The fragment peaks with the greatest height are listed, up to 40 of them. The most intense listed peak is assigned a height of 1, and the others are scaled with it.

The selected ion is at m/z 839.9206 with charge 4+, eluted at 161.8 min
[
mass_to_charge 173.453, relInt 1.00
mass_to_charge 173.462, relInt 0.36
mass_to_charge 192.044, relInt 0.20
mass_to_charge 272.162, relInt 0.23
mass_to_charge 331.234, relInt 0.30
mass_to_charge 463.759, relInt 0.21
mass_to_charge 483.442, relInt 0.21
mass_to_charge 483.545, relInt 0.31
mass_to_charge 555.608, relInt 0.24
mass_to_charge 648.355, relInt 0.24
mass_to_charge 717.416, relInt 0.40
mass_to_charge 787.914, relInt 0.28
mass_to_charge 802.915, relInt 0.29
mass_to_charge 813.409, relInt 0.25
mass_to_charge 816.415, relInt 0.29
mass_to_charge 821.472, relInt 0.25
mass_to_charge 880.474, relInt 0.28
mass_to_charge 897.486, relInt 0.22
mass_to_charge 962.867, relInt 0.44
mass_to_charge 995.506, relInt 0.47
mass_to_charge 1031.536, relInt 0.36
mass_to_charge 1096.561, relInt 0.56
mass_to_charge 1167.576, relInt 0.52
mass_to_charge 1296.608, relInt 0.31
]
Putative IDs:
  GLTSASGVDVLTHALEAYASVM[Oxidation]ATDYTDGLALK (prob. 60%)
Ion assignments:
- b3, 272.162
- y3, 331.234
- y7, 717.416
- b17-H2O++, 802.915
- y8, 880.474
- y9, 995.506
- y10, 1096.561
- y11, 1167.576
- y12-H2O, 1296.608

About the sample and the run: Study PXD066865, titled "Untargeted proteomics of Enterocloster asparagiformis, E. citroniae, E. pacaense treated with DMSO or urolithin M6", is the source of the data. Experimental condition: material: cell lysate; treatment: vehicle (DMSO); time: 4 h. The protease used was trypsin. Acquired on Orbitrap Fusion.